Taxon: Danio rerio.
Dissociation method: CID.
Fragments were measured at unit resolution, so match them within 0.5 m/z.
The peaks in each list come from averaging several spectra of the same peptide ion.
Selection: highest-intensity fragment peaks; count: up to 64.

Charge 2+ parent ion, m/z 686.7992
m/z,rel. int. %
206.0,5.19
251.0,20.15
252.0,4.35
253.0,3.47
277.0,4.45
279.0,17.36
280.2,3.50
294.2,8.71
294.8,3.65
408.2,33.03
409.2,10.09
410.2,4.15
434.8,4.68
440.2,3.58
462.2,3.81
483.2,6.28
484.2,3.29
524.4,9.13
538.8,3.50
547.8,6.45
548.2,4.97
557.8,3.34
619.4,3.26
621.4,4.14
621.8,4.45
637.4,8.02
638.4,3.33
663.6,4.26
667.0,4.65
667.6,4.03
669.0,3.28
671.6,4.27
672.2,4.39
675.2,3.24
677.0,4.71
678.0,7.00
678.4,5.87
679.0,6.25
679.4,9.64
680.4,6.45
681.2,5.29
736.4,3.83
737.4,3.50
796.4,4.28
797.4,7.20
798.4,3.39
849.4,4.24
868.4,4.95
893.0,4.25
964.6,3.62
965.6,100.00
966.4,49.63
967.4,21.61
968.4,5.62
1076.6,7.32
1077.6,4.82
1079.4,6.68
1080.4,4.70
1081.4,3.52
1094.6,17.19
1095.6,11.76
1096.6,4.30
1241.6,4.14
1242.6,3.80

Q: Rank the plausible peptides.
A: MFEPAC[Carbamidomethyl]LDDFK - 99%

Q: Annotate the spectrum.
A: y2+ (294.2); y4+ (524.4); y5+ (637.4); y6+ (797.4); y7+ (868.4); y8+ (965.6); y9+ (1094.6); y9++ (547.8); y10+ (1241.6); b2+ (279.0); b3+ (408.2); b6+ (736.4); b7+ (849.4); b8+ (964.6); b9+ (1079.4); y5-H2O+ (619.4); y9-H2O+ (1076.6); a2+ (251.0); y5+ M+1 (638.4); y6+ M+1 (798.4); y8+ M+1 (966.4); b9+ M+1 (1080.4); y9+ M+1 (1095.6); y10+ M+1 (1242.6)

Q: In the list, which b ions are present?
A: b2, b3, b6, b7, b8 and b9.

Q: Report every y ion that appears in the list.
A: y2, y4, y5, y6, y7, y8, y9 and y10.

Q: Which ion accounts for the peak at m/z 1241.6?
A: The m/z 1241.6 peak is y10+, meaning the last 10 residues (FEPACLDDFK), charge 1+.